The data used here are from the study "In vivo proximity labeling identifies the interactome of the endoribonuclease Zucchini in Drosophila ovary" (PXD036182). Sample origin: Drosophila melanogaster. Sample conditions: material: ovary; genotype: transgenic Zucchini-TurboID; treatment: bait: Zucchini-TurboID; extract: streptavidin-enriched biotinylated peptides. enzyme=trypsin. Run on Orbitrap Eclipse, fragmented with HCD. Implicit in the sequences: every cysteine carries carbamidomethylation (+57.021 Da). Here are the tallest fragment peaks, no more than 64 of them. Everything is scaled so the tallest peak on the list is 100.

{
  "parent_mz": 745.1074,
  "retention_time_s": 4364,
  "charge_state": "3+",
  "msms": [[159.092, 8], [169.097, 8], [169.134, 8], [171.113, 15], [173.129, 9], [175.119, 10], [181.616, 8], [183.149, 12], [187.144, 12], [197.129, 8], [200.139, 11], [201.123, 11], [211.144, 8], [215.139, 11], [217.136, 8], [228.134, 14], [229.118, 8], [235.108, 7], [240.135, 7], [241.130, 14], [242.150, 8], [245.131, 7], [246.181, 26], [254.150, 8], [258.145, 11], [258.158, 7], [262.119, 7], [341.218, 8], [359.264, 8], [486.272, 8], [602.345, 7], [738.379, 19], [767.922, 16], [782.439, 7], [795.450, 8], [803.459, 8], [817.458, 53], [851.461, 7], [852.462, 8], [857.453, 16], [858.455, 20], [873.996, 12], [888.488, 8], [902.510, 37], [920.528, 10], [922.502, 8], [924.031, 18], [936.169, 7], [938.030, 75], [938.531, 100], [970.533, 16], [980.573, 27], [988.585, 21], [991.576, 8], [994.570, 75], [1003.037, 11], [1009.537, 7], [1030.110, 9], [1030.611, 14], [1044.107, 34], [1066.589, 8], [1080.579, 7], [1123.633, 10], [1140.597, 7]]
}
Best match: TRPFEYLRLTSLGVIGALVK
Confidence: fairly high, 90%
PTMs: none; Calculated mass: 2232.2994 Da; Share of listed intensity explained: 52%; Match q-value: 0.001; Observed mass: 2232.300 Da
Explained peaks:
internal-SLG-H2O	240.135
b2-NH3	241.130
internal-IGA	242.150
y2	246.181
internal-SLG	258.145
b2	258.158
internal-VIGA	341.218
y3	359.264
b13^2	767.922
b14^2	817.458
b15^2	873.996
b16^2	902.510
b17^2	938.030
b17^2 M+1	938.531
y18^2	988.585
b18^2	994.570
b19^2	1044.107